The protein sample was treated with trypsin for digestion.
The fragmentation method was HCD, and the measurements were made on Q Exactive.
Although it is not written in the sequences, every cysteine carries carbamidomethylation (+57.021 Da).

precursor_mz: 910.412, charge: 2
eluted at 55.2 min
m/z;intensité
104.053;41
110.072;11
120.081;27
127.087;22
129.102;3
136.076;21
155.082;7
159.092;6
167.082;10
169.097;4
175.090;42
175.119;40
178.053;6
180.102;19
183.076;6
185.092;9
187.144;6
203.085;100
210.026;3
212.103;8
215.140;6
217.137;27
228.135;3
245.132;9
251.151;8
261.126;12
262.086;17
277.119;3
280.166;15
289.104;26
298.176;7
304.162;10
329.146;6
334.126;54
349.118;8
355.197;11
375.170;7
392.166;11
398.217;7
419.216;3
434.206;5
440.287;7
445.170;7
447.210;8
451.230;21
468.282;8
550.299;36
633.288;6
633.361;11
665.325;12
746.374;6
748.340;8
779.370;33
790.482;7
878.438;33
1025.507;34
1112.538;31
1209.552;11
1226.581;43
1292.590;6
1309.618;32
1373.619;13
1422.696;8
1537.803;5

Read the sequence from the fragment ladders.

In neutral form, the 2+ precursor at m/z 910.412 has a mass of 1818.809 Da.

For the y series, read from the C-terminus and start from water plus a proton (19.018):
y1 175.119: +156.101 = R
y2 304.162: +129.043 = E
y3 451.230: +147.068 = F
y4 550.299: +99.069 = V
y5 665.325: +115.026 = D
y6 779.370: +114.045 = N
y7 878.438: +99.068 = V
y8 1025.507: +147.069 = F
y9 1112.538: +87.031 = S
y10 1226.581: +114.043 = N
y11 1373.619: +147.038 = M(+15.99)
Subtracting the last y ion from MH+: 446.20 = a gap (residues unknown)

For the b series, read from the N-terminus and start from a proton (1.007):
b2 203.085: +202.078 = a gap that may be A + M, or D + S, or T + T (this step gives no order)
b3 334.126: +131.041 = M
b4 447.210: +113.084 = L/I

Combined: [202.078]MLM(+15.99)NSFVNDVFER. These steps give only the mass of each gap. Mass does not tell L from I, so L stands for either.

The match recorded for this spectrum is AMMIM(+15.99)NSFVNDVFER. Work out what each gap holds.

202.078: AM, 202.078 by calculation
Peptide mass: 1818.810 Da (calculated).

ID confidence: 0.99
Peaks accounted for:
- 104.053: immonium M
- 120.081: immonium F
- 175.090: a2
- 175.119: y1
- 203.085: b2
- 217.137: MI-CO internal
- 245.132: MI internal
- 261.126: IM(+15.99) internal
- 262.086: M(+15.99)N internal
- 277.119: FE internal
- 304.162: y2
- 329.146: VND internal
- 334.126: b3
- 349.118: M(+15.99)NS internal
- 375.170: IM(+15.99)N internal
- 392.166: MIM(+15.99) internal
- 419.216: a4
- 434.206: y3-NH3
- 447.210: b4
- 451.230: y3
- 550.299: y4
- 665.325: y5
- 779.370: y6
- 878.438: y7
- 1025.507: y8
- 1112.538: y9
- 1209.552: y10-NH3
- 1226.581: y10
- 1309.618: y11-CH4SO
- 1373.619: y11
- 1422.696: y12-CH4SO